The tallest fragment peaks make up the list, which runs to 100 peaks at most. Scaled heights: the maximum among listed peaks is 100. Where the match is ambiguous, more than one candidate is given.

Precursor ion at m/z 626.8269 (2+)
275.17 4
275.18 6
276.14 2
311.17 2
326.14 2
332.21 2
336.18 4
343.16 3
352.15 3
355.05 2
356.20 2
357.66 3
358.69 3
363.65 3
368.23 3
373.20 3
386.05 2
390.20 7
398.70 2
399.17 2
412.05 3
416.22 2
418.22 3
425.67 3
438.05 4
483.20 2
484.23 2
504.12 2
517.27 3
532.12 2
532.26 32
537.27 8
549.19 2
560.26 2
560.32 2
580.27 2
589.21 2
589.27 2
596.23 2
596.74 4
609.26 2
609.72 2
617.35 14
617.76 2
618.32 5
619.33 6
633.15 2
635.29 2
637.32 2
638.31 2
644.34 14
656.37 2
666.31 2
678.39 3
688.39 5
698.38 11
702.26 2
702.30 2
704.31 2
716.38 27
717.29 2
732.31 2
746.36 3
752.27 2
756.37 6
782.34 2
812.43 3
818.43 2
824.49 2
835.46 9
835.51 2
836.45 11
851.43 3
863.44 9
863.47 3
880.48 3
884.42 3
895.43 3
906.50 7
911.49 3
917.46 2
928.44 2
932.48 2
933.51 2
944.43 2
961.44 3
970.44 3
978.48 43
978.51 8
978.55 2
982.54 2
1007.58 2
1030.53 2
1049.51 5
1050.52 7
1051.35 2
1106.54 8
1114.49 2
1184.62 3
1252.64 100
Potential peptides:
1. RGFGNIAFDAGK: secure
PTMs: none
Theoretical neutral mass: 1251.6360 Da
Error: +2.6 ppm
Matched intensity: 51%
Bonds covered: 7 of 11
Source protein: Fibrinogen beta chain (fgb, A0A8C9XMH8)
Protein positions: 303-314
Observed mass: 1251.639 Da
Peak annotations:
- 1252.64: parent+
- 978.48: b9+
- 532.26: b5+
- 716.38: b7+
- 698.38: b7-H2O+
- 863.44: b8+
- 537.27: y5+
- 1106.54: b11+
- 390.20: y4+
- 688.39: a7+
- 618.32: parent-NH3++
- 1049.51: b10+
- 275.17: y3+
- 358.69: b7++
- 961.44: b9-NH3+
- 418.22: b4+

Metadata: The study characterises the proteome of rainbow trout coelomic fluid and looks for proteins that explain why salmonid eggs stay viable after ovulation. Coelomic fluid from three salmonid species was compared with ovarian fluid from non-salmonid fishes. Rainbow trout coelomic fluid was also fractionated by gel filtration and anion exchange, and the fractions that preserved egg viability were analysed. Cleavage enzyme: trypsin. The instrument in this experiment was timsTOF Pro.